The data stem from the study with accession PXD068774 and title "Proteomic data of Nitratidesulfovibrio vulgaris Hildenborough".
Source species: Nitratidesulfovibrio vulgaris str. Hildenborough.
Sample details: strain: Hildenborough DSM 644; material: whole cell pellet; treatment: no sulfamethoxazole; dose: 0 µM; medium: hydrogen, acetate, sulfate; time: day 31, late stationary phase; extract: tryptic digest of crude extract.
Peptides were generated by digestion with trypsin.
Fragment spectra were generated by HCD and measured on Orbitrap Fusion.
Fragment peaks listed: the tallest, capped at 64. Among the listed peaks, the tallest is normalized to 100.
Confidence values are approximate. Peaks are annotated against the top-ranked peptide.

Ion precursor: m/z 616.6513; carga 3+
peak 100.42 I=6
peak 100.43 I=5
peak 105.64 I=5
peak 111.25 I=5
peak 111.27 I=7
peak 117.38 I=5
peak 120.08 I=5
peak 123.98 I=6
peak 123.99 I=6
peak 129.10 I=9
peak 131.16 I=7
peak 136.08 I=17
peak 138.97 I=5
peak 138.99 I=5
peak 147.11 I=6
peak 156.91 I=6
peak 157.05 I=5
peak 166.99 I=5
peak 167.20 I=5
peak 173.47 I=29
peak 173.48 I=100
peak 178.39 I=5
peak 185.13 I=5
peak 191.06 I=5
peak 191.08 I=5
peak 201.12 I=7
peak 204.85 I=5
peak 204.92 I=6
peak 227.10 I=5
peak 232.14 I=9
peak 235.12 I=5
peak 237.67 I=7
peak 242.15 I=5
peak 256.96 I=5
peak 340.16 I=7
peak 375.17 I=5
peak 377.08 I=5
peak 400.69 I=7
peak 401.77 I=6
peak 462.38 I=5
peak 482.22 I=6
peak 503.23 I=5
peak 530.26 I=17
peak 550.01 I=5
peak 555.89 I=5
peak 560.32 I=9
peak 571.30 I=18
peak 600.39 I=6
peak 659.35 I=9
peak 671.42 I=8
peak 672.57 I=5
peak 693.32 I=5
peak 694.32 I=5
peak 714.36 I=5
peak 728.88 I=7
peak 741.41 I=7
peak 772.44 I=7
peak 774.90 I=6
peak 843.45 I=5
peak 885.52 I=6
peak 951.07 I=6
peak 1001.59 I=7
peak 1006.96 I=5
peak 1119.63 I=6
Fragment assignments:
- y2, 232.14
- y6, 659.35
- y7, 772.44
- y8, 885.52
- y10, 1119.63
- y10(2+), 560.32
- b3, 375.17
- b4, 503.23
- b8(2+), 482.22
- y13-17(2+), 728.88
- immonium Y, 136.08
Proposed peptides:
- YPNQPEPHLILQADGR (highly likely)
Modified residues: none
Molecular formula: C82H126N24O25
Calculated mass: 1846.9326 Da
Precursor error: -0.3 ppm
Intensity explained: 16%
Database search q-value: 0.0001
Protein: Lipoprotein, putative (DVU_3125, Q726I2)
Location: 113-128
Taxon: Nitratidesulfovibrio vulgaris
Neutral mass: 1846.932 Da
Residues the ladder does not order: Y1-N3, P5-E6, P7-H8, L11-D14, G15-R16